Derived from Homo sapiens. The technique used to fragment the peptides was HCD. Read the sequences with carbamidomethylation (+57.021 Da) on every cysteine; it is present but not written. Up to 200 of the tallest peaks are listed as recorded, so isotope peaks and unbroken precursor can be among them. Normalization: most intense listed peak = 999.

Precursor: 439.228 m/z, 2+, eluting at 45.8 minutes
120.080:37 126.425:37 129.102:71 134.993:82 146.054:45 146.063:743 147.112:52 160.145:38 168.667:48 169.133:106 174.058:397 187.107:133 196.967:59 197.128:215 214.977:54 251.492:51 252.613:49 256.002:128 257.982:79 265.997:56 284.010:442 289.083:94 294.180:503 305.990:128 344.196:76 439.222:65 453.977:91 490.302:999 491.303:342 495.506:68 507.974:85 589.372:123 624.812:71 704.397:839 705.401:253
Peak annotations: 147.112 (y1) | 294.180 (y2) | 490.302 (y4) | 589.372 (y5) | 704.397 (y6) | 174.058 (b1) | 289.083 (b2) | 129.102 (y1-H2O) | 146.063 (a1) | 169.133 (int(VP-CO)) | 197.128 (int(VP)) | 344.196 (int(PVF)) | 120.080 (F immonium) | 491.303 (y4 isotope) | 705.401 (y6 isotope)
Peptide: (ac)-MDVPVFK
Est. probability: 98%
PTMs: acetylation on the N-terminus; Elemental formula: C41H64N8O11S; Monoisotopic mass: 876.4415 Da; Cleavages seen: 5 of 6; Protein's organism: Homo sapiens; Neutral mass: 876.441 Da; Residues whose order the peaks leave open: P4-V5